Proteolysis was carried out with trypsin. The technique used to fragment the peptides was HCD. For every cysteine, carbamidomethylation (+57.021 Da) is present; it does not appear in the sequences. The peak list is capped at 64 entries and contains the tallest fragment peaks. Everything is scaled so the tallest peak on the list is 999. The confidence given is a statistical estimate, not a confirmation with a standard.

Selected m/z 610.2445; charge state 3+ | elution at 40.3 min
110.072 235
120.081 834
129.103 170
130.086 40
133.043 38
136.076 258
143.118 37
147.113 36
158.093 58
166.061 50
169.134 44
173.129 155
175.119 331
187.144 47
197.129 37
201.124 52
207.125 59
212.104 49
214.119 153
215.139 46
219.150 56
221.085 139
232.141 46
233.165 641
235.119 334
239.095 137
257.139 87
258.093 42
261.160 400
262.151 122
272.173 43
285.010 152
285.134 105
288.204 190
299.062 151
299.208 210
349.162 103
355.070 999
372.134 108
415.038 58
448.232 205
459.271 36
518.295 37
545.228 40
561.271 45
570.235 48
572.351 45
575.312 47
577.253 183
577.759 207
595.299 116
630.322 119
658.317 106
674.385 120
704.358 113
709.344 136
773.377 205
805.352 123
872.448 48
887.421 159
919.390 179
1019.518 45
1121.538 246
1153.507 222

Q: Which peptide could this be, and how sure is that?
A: CPNPTCENM(ox)NFSWR [0.99]

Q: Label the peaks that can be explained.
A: y1 175.12; y3 448.23; y4 595.30; y5 709.34; b2 258.09; b3 372.13; b5 570.24; y1-17 158.09; a1 133.04; imm(F) 120.08

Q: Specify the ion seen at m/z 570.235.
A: You are looking at b5 at m/z 570.235, which corresponds to the first 5 residues (CPNPT), charge 1+.